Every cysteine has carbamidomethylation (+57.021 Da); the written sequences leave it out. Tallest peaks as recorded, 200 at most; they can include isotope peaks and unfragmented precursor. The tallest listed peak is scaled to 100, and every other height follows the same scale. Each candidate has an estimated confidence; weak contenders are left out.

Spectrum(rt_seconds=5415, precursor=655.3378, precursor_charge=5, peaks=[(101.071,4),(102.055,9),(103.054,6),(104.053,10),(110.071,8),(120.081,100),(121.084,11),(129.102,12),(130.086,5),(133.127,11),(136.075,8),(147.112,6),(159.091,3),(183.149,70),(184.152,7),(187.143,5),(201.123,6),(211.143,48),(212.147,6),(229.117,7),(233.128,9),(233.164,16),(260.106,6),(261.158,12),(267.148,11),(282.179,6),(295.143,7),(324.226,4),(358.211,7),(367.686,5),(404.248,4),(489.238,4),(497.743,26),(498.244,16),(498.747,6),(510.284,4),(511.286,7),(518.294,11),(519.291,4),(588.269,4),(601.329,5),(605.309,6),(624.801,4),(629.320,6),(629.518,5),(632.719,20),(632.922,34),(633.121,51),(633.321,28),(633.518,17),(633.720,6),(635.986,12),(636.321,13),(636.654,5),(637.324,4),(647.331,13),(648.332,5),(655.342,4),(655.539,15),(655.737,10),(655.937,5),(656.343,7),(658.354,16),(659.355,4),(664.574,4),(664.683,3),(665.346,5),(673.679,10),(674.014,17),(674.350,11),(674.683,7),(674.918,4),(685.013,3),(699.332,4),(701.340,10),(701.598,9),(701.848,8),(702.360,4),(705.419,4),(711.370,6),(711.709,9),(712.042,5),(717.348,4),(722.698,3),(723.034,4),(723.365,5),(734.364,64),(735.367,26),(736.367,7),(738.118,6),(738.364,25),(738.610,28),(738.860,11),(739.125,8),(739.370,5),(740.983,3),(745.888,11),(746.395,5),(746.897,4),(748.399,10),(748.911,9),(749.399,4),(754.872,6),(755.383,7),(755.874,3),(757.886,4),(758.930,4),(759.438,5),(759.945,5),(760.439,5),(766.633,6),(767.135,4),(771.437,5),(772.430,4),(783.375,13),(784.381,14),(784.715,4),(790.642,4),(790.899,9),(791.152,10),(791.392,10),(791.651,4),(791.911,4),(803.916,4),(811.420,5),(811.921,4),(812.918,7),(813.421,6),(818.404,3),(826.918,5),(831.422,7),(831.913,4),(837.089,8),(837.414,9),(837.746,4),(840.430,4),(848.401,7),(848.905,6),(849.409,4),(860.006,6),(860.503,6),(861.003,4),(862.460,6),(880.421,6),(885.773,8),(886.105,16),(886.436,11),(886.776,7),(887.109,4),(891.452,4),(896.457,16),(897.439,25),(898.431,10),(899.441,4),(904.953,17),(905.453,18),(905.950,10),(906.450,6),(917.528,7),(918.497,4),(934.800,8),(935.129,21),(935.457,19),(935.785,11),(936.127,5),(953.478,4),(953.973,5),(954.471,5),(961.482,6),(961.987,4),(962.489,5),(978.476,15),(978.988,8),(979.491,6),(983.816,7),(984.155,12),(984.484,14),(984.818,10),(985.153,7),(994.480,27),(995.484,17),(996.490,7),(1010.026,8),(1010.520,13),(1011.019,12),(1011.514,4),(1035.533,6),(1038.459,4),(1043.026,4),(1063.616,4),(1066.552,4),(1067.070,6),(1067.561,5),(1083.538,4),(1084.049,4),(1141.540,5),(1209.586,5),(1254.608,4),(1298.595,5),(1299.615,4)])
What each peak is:
  147.112 y1+ +K
  404.248 y3+ +KE
  518.294 y4+ +N
  647.331 y5+ +E
  734.364 y6+ +S
  367.686 y6++
  897.439 y7+ +Y
  994.480 y8+ +P
  497.743 y8++
  1141.540 y9+ +F
  738.364 y19+++
  885.773 y23+++
  934.800 y24+++ +F
  983.816 y25+++ +F
  632.719 y27^5 +PI
  211.143 b2+ +LP
  324.226 b3+ +I
  754.872 b13++
  811.420 b14++ +L
  1010.026 b18++
  673.679 b18+++
  1066.552 b19++ +I
  711.370 b19+++
  129.102 y1-H2O+
  130.086 y1-NH3+
  629.320 y5-H2O+
  717.348 y6-NH3+
  489.238 y8-NH3++
  183.149 a2+
  201.123 internal-DI-CO
  229.117 internal-DI
  233.164 internal-IF-CO
  261.158 internal-IF
  267.148 internal-FF-CO
  295.143 internal-FF
  358.211 internal-PIF
  601.329 internal-PKDIF
  102.055 immonium E
  110.071 immonium H
  120.081 immonium F
  136.075 immonium Y
  121.084 immonium F M+1
  184.152 a2+ M+1
  212.147 b2+ M+1
  498.244 y8++ M+1
  498.747 y8++ M+2
  632.922 y27^5 M+1
  633.121 y27^5 M+2
  633.321 y27^5 M+3
  648.332 y5+ M+1
  674.014 b18+++ M+1
  674.350 b18+++ M+2
  674.683 b18+++ M+3
  711.709 b19+++ M+1
  712.042 b19+++ M+2
  735.367 y6+ M+1
  736.367 y6+ M+2
  811.921 b14++ M+1
  886.105 y23+++ M+1
  886.436 y23+++ M+2
  886.776 y23+++ M+3
  935.129 y24+++ M+1
  935.457 y24+++ M+2
  935.785 y24+++ M+3
  984.155 y25+++ M+1
  984.484 y25+++ M+2
  984.818 y25+++ M+3
  995.484 y8+ M+1
  996.490 y8+ M+2
  1010.520 b18++ M+1
  1011.019 b18++ M+2
  1011.514 b18++ M+3
Likeliest peptide: LPIFFFGTHETAFLGPKDIFPYSENKEK [0.99]
Modified residues: none
Elemental formula: C158H226N34O42
Calculated monoisotopic mass: 3271.6594 Da
Intensity explained: 56%
Protein match: PC4 and SFRS1-interacting protein (PSIP1, O75475)
Species: Homo sapiens
Measured neutral mass: 3271.653 Da
Order taken from the database: F6-H9, E10-F13, G15-D18, K26-E27

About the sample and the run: Biological source: Homo sapiens. Sample conditions: extract: whole proteome; method: triplex SILAC (light/medium/heavy), basic reversed-phase fractionation, Q Exactive; silac mix: light lenalidomide 1 uM, medium lenalidomide 10 uM, heavy DMSO; fraction: 15. The proteins had been digested by trypsin. Tandem mass spectra were obtained by HCD.